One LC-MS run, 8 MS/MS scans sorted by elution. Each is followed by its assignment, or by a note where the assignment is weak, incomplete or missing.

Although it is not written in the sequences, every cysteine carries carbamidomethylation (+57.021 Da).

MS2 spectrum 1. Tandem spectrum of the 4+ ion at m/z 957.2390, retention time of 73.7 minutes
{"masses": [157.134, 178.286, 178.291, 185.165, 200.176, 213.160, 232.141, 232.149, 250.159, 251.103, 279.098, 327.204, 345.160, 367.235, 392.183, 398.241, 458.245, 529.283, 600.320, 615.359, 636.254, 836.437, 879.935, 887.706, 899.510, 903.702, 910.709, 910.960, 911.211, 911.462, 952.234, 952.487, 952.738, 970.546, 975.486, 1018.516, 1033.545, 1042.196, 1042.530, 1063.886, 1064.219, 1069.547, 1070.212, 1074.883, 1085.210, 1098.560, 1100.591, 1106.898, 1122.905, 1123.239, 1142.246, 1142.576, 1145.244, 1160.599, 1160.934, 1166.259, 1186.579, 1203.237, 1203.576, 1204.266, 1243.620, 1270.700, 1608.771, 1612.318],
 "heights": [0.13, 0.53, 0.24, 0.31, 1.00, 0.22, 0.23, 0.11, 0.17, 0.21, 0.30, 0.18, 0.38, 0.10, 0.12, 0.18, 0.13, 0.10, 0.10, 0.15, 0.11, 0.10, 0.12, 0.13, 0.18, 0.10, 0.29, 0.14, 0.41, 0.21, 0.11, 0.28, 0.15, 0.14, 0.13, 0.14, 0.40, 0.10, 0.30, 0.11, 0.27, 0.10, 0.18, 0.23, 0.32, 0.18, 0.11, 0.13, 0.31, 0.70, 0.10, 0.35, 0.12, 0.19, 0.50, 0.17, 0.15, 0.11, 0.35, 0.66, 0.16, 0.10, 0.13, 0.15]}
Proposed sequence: IACIIEADM[+15.9949]YHLAQIPLGQPIHFVQCSLEEALK via the M+2 peak (0.30); other (0.70)
Assignments: 157.134 a2, 345.160 b3, 458.245 b4, 879.935 b15²⁺, 910.709 y31⁴⁺, 910.960 y31⁴⁺ 13C, 911.211 y31⁴⁺ 13C2, 911.462 y31⁴⁺ 13C3, 952.234 p-H2O⁴⁺, 952.487 p-NH3⁴⁺, 952.738 p-NH3⁴⁺ 13C, 1018.516 y26³⁺, 1033.545 y18²⁺, 1042.196 y27³⁺, 1042.530 y27³⁺ 13C, 1085.210 y28³⁺, 1122.905 y29³⁺, 1123.239 y29³⁺ 13C, 1160.599 y30³⁺, 1160.934 y30³⁺ 13C

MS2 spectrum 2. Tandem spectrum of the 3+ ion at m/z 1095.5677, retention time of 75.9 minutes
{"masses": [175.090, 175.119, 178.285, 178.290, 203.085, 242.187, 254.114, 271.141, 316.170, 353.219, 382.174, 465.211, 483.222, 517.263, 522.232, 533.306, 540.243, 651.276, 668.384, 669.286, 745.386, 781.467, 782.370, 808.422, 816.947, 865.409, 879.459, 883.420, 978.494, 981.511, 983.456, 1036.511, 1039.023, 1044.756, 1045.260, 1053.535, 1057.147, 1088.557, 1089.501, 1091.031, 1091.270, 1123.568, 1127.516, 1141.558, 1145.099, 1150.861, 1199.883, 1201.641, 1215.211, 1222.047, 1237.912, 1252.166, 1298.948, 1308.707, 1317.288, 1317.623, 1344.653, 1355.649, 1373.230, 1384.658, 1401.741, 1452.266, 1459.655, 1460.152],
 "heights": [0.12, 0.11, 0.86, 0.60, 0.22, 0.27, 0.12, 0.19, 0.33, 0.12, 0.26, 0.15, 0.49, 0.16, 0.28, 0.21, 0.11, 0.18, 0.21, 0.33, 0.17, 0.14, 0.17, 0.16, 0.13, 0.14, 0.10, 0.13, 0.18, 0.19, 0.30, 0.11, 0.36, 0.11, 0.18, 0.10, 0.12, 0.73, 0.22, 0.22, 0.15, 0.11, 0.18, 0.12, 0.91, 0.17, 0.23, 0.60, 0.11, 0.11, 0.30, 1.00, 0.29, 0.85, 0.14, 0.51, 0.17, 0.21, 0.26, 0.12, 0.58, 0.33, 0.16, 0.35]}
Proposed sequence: VN[-17.0265]GQTGELTLLVDEAELAAREPHIPDLSASR (0.40); VNGQ[-17.0265]TGELTLLVDEAELAAREPHIPDLSASR (0.30); other (0.30)
Assignments for the first candidate: 175.119 y1, 254.114 b3, 382.174 b4, 465.211 b5-H2O, 483.222 b5, 522.232 b6-H2O, 533.306 y5, 540.243 b6, 651.276 b7-H2O, 669.286 b7, 745.386 y7, 782.370 b8, 816.947 y15²⁺, 865.409 b9-H2O, 883.420 b9, 978.494 b10-H2O, 981.511 y18²⁺, 1039.023 y19²⁺, 1088.557 y20²⁺, 1145.099 y21²⁺, 1201.641 y22²⁺, 1252.166 y23²⁺, 1308.707 y24²⁺, 1373.230 y25²⁺, 1401.741 y26²⁺, 1452.266 y27²⁺

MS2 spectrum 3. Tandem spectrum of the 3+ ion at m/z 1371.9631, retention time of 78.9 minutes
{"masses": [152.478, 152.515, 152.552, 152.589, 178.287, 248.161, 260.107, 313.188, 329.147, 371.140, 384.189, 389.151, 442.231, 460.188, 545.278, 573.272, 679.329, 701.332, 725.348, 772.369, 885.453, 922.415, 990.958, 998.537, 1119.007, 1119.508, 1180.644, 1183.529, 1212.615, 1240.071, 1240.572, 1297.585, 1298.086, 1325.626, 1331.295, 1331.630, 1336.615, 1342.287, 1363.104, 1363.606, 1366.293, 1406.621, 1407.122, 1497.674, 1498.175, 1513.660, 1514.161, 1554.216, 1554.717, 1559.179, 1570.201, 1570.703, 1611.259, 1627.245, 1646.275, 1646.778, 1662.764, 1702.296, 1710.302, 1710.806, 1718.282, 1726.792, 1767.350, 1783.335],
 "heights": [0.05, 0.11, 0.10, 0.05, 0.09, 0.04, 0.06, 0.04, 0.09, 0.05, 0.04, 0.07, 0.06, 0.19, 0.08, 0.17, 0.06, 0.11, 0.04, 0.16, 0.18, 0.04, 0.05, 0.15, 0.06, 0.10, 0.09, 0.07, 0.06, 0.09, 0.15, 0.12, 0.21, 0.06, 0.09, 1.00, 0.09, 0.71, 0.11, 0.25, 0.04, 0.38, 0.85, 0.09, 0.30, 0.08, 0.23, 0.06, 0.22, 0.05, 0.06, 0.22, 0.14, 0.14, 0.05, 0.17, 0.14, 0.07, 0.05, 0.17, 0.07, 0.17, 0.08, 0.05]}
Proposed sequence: TTVNGMPALRETDTFVTFMESSWYYARYTCPQYK (0.40); other (0.60)
Assignments: 701.332 b7, 772.369 b8, 885.453 b9, 1240.572 y19²⁺, 1331.630 y10-H2O, 1366.293 p-NH3³⁺, 1662.764 y26-H2O²⁺, 1710.302 b29²⁺, 1710.806 b29²⁺ 13C

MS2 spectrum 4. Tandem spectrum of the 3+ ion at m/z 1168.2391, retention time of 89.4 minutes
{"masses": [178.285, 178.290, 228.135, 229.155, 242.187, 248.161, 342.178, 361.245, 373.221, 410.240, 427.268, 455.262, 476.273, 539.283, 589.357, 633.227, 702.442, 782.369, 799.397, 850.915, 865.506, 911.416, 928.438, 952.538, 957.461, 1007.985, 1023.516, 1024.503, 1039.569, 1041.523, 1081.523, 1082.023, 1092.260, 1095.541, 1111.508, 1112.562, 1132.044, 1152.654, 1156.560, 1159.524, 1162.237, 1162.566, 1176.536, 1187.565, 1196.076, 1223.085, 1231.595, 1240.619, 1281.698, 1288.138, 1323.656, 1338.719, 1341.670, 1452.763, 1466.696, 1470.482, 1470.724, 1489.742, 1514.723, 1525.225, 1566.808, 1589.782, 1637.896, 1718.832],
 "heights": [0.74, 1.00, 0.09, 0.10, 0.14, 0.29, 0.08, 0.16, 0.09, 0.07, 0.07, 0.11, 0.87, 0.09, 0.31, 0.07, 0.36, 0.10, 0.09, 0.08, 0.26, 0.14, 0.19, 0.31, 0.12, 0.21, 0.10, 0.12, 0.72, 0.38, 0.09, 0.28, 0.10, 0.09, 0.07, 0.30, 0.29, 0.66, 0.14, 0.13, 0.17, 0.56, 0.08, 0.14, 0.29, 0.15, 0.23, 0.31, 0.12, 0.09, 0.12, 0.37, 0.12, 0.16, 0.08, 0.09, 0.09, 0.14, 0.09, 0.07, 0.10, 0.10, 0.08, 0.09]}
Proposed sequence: GGLNLTNEELAQTFTEW[+31.9898]NNGELSSYLIDITK (0.90)
Monoisotopic mass: 3501.6787 Da
Explained intensity: 73%
Backbone bonds with an ion: 25 of 30
Protein: 6-phosphogluconate dehydrogenase, decarboxylating (gnd, P00350)
Assignments: 228.135 b3, 248.161 y2, 342.178 b4, 361.245 y3, 427.268 a5, 455.262 b5, 476.273 y4, 539.283 b6-NH3, 589.357 y5, 702.442 y6, 782.369 b8-NH3, 799.397 b8, 865.506 y7, 911.416 b9-NH3, 928.438 b9, 952.538 y8, 957.461 y16²⁺, 1007.985 y17²⁺, 1023.516 b10-H2O, 1024.503 b10-NH3, 1039.569 y9, 1041.523 b10, 1081.523 y18²⁺, 1095.541 b11-NH3, 1112.562 b11, 1132.044 y19²⁺, 1152.654 y10, 1162.237 p-H2O³⁺, 1162.566 p-NH3³⁺, 1187.565 y20-NH3²⁺, 1196.076 y20²⁺, 1223.085 y21-NH3²⁺, 1231.595 y21²⁺, 1240.619 b12, 1281.698 y11, 1288.138 y22²⁺, 1323.656 b13-H2O, 1338.719 y12, 1341.670 b13, 1452.763 y13, 1470.724 b14-H2O, 1566.808 y14, 1589.782 b15, 1718.832 b16

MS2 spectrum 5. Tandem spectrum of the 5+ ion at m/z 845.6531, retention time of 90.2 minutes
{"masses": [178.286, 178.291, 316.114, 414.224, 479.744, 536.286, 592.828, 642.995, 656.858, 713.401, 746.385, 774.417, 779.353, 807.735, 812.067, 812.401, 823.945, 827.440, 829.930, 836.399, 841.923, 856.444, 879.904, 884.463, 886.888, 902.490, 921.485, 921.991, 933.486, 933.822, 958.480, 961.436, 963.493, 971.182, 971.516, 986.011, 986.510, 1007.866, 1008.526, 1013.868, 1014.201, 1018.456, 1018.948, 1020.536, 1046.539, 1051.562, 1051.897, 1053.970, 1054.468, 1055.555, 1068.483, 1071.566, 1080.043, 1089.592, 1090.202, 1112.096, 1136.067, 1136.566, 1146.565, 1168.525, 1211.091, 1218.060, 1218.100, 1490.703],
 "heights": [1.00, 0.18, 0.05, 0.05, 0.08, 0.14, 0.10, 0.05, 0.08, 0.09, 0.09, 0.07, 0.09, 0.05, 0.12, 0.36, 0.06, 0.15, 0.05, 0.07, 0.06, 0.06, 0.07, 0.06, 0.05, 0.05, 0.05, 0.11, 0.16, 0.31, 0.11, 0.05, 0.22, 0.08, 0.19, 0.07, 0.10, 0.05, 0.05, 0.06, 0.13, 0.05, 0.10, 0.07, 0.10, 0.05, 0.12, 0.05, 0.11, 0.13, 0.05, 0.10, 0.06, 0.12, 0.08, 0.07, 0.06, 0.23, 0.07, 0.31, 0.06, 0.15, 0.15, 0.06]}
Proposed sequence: RVSELNQMLLQLFDEAILALPADEKPRPIDDEFQLR via the M+1 peak (0.90)
Monoisotopic mass: 4222.2096 Da
Explained intensity: 36%
Backbone bonds with an ion: 10 of 35
Protein: Bifunctional uridylyltransferase/uridylyl-removing enzyme (glnD, Q8X8Y6)
Assignments: 316.114 DEA internal, 414.224 b7²⁺, 479.744 b8²⁺, 536.286 b9²⁺, 592.828 b10²⁺, 656.858 b11²⁺, 713.401 b12²⁺, 827.440 b7, 884.463 y23³⁺, 933.486 y24³⁺, 933.822 y24³⁺ 13C, 958.480 b8, 963.493 y16²⁺, 971.182 y25³⁺, 971.516 y25³⁺ 13C, 1013.868 y26³⁺, 1014.201 y26³⁺ 13C, 1046.539 y18-H2O²⁺, 1051.562 y27³⁺, 1051.897 y27³⁺ 13C, 1055.555 y18²⁺, 1071.566 b9, 1112.096 y19²⁺

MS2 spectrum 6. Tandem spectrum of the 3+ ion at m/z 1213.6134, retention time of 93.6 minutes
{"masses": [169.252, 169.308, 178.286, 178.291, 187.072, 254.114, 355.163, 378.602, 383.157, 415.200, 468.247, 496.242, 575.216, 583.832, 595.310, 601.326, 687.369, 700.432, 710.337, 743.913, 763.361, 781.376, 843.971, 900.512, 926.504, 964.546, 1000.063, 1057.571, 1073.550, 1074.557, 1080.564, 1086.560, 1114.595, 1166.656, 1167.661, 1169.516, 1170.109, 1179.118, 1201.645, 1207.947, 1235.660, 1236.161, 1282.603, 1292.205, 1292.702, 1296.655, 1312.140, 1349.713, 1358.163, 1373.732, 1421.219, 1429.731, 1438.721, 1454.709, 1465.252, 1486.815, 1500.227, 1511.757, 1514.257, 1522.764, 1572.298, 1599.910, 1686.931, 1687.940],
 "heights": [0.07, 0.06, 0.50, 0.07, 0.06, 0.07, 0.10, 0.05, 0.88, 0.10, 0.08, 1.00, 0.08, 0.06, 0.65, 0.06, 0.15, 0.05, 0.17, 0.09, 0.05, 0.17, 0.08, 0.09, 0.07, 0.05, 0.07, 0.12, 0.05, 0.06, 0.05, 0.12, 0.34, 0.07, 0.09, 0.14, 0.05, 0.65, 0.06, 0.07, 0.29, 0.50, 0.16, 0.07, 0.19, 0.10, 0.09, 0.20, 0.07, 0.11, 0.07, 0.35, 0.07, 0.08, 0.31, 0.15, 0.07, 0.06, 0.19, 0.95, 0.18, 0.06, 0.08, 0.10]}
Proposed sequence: VN[-17.0265]GELVDACDLIENDAQLSIITAKDEEGLEIIR (0.70); other (0.30)
Assignments: 187.072 GE internal, 254.114 b3, 355.163 a4, 383.157 b4, 468.247 a5, 496.242 b5, 595.310 b6, 601.326 y10²⁺, 687.369 y12²⁺, 700.432 y6, 710.337 b7, 743.913 y13²⁺, 763.361 b8-H2O, 781.376 b8, 843.971 y15²⁺, 900.512 y16²⁺, 964.546 y17²⁺, 1000.063 y18²⁺, 1057.571 y19²⁺, 1073.550 y9, 1074.557 y9 13C, 1114.595 y20²⁺, 1169.516 b11, 1170.109 y21-H2O²⁺, 1179.118 y21²⁺, 1201.645 y10, 1207.947 p-NH3³⁺, 1235.660 y22²⁺, 1236.161 y22²⁺ 13C, 1282.603 b12, 1292.205 y23²⁺, 1292.702 y23²⁺ 13C, 1349.713 y24²⁺, 1373.732 y12, 1421.219 y25-NH3²⁺, 1429.731 y25²⁺, 1465.252 y26²⁺, 1486.815 y13, 1514.257 y27-NH3²⁺, 1522.764 y27²⁺, 1572.298 y28²⁺, 1599.910 y14, 1686.931 y15, 1687.940 y15 13C

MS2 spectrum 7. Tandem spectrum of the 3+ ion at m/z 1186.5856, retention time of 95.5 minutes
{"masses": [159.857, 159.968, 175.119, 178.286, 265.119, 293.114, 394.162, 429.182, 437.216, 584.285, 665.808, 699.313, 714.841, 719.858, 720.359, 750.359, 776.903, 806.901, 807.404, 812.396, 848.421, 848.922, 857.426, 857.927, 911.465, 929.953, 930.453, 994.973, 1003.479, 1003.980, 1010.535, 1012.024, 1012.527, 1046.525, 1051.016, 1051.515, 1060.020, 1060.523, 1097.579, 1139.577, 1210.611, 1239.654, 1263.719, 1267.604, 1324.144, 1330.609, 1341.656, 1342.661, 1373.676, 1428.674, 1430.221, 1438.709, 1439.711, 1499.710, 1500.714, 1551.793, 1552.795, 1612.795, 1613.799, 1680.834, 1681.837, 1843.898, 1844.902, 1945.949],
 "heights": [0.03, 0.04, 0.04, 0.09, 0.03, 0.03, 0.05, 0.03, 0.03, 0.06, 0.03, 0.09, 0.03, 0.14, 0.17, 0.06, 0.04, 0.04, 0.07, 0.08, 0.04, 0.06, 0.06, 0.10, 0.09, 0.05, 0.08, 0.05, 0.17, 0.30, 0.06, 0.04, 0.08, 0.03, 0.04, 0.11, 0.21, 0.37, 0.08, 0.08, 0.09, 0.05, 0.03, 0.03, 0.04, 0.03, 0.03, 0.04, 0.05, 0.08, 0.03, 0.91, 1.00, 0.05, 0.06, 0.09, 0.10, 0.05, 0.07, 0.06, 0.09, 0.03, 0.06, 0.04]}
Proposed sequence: GVQTNMVYHGNQVALTYEIPMAEVVLDFFDR via the M+1 peak (0.90)
Monoisotopic mass: 3555.7167 Da
Explained intensity: 89%
Backbone bonds with an ion: 17 of 30
Protein: Elongation factor 4 (lepA, P60787)
Assignments: 175.119 y1, 265.119 TY internal, 293.114 YE internal, 394.162 TYE internal, 429.182 PMAE internal, 437.216 y3, 584.285 y4, 699.313 y5, 714.841 b13²⁺, 719.858 y12²⁺, 720.359 y12²⁺ 13C, 750.359 b14²⁺, 806.901 b15²⁺, 807.404 b15²⁺ 13C, 812.396 y6, 848.421 b16-H2O²⁺, 848.922 b16-H2O²⁺ 13C, 857.426 b16²⁺, 857.927 b16²⁺ 13C, 911.465 y7, 929.953 b17-H2O²⁺, 930.453 b17-H2O²⁺ 13C, 994.973 b18-NH3²⁺, 1003.479 b18²⁺, 1003.980 b18²⁺ 13C, 1010.535 y8, 1051.016 b19-H2O²⁺, 1051.515 b19-NH3²⁺, 1060.020 b19²⁺, 1060.523 b19²⁺ 13C, 1139.577 y9, 1210.611 y10, 1324.144 y23-NH3²⁺, 1341.656 y11, 1342.661 y11 13C, 1428.674 b13, 1438.709 y12, 1439.711 y12 13C, 1499.710 b14, 1500.714 b14 13C, 1551.793 y13, 1552.795 y13 13C, 1612.795 b15, 1613.799 b15 13C, 1680.834 y14, 1681.837 y14 13C, 1843.898 y15, 1844.902 y15 13C

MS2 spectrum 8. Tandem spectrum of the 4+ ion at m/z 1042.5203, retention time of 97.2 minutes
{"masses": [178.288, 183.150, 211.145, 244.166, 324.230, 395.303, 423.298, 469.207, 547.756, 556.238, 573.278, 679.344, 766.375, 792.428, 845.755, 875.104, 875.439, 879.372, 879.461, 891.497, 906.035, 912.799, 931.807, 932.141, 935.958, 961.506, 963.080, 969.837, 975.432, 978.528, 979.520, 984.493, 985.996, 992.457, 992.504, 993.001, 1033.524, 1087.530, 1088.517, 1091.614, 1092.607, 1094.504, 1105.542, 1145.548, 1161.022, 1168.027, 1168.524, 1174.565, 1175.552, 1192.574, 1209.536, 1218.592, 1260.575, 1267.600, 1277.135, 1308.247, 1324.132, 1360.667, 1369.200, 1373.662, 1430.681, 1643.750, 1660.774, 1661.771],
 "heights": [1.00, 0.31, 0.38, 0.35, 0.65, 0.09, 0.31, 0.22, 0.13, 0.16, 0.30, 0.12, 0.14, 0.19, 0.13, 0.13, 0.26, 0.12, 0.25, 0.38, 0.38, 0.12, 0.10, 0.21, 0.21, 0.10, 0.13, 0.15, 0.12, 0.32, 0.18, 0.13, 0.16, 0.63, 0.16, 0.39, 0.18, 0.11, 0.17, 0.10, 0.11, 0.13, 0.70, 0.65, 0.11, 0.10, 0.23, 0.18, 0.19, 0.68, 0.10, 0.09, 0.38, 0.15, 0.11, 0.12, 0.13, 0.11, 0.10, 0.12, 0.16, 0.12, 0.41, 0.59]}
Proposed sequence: ILNTWEVSSDEVLASQEVHDISVAIGIDPDSDDLSQLR via the M+1 peak (0.55); other (0.45)
Assignments: 573.278 y10²⁺, 931.807 y26³⁺, 932.141 y26³⁺ 13C, 1145.548 b10, 1218.592 b22-NH3²⁺, 1260.575 y11, 1373.662 b12, 1430.681 y13

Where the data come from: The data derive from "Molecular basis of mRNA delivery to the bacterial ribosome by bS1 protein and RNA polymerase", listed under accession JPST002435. Organism: Escherichia coli. The study examines how the 30S ribosomal subunit is recruited to mRNAs by ribosomal protein bS1 and RNA polymerase, combining cryo-EM, single-molecule fluorescence and whole-cell cross-linking mass spectrometry. These runs are peptide size-exclusion fractions of one cross-linked E. coli sample enriched by RNA polymerase (RpoB) pull-down, each injected once or twice. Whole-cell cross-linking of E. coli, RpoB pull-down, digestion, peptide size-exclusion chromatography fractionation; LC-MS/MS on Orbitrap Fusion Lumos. Recorded for this sample: fraction: peptide SEC fraction 5. Digested with trypsin. Measured on Orbitrap Fusion Lumos (HCD).